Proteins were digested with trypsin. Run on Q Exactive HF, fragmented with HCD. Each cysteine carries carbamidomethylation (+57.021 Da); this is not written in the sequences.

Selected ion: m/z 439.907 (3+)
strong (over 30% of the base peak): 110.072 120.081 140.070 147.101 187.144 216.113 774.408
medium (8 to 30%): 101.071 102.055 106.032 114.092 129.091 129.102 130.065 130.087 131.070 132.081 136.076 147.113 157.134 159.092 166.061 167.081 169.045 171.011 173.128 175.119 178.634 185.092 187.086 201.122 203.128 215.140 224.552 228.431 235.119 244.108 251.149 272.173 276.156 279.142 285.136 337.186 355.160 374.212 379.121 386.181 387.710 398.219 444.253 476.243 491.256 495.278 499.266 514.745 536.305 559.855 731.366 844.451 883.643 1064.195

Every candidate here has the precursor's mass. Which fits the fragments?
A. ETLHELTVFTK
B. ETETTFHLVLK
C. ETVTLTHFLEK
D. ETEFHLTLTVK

Select C (ETVTLTHFLEK). Matched b and y ion counts: 1 for A, 1 for B, 7 for C and 1 for D.

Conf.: confident
Fragment assignments: 102.055 (a1); 110.072 (H immonium); 120.081 (F immonium); 129.102 (y1-H2O); 130.087 (y1-NH3); 147.113 (y1); 276.156 (y2); 337.186 (y5^2+); 386.181 (THF internal); 387.710 (y6^2+); 398.219 (HFL internal); 444.253 (y7^2+); 499.266 (LTHF internal); 536.305 (y4); 774.408 (y6)